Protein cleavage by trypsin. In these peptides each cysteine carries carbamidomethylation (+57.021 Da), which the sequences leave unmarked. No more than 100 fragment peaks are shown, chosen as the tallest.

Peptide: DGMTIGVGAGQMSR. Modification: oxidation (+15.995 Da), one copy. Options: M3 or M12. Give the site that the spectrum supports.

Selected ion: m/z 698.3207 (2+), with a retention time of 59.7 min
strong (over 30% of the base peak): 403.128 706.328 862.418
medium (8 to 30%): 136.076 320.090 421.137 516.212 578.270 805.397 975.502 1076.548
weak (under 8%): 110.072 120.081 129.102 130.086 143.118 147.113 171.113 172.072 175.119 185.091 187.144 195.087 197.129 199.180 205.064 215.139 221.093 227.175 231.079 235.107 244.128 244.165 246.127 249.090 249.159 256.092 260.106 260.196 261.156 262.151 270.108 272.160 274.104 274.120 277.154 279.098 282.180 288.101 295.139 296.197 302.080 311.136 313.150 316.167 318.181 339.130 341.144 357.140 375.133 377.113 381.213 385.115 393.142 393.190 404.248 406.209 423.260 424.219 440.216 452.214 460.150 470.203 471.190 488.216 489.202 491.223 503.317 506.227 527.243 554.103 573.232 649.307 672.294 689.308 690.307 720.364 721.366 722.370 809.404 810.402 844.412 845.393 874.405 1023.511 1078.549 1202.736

The site turns out to be M3: DGM[Oxidation]TIGVGAGQMSR. The site that agrees with y7 at 706.328, y9 at 862.418 and y10 at 975.502 is M3 and not M12.

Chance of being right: 99%
Interpreted peaks: 143.118 int IG-CO, 171.113 int IG, 175.119 y1, 187.144 int TI-CO, 197.129 int TI-H2O, 205.064 int GM[Oxidation], 215.139 int TI, 221.093 int M[Oxidation]T-CO, 231.079 int M[Oxidation]T-H2O, 249.090 int M[Oxidation]T, 256.092 b3-CH4SO, 260.106 int QM, 262.151 y2, 272.160 int TIG, 302.080 b3-H2O, 320.090 b3, 357.140 b4-CH4SO, 393.142 a4, 393.190 y3, 403.128 b4-H2O, 421.137 b4, 516.212 b5-H2O, 527.243 b6-CH4SO, 573.232 b6-H2O, 578.270 y5, 649.307 y6, 672.294 b7-H2O, 689.308 parent-H2O(2+), 690.307 b7, 706.328 y7, 805.397 y8, 844.412 y9-H2O, 845.393 y9-NH3, 862.418 y9, 975.502 y10, 1076.548 y11